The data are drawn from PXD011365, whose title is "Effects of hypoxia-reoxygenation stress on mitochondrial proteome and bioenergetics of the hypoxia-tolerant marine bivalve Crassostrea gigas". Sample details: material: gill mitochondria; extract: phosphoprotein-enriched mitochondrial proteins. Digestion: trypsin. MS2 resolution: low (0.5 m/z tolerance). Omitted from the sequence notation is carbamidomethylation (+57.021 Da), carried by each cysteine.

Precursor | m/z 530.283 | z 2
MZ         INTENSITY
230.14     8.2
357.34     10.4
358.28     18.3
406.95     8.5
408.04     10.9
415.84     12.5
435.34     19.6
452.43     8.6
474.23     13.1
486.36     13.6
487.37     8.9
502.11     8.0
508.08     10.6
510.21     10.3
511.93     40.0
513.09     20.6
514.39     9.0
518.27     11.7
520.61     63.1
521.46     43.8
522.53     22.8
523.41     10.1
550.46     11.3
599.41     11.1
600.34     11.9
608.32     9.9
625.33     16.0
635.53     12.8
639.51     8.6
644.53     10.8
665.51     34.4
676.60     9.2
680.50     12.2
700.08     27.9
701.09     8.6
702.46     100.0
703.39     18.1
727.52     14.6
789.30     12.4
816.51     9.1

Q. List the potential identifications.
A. DNQPGIFIR
P(correct): 95%

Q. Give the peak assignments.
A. 230.14 (b2), 358.28 (b3), 415.84 (y7^2), 435.34 (y3), 608.32 (b6-17), 625.33 (b6), 702.46 (y6), 703.39 (y6 isotope)

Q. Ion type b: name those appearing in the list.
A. b2, b3 and b6.

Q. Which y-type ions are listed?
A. y3, y6 and y7.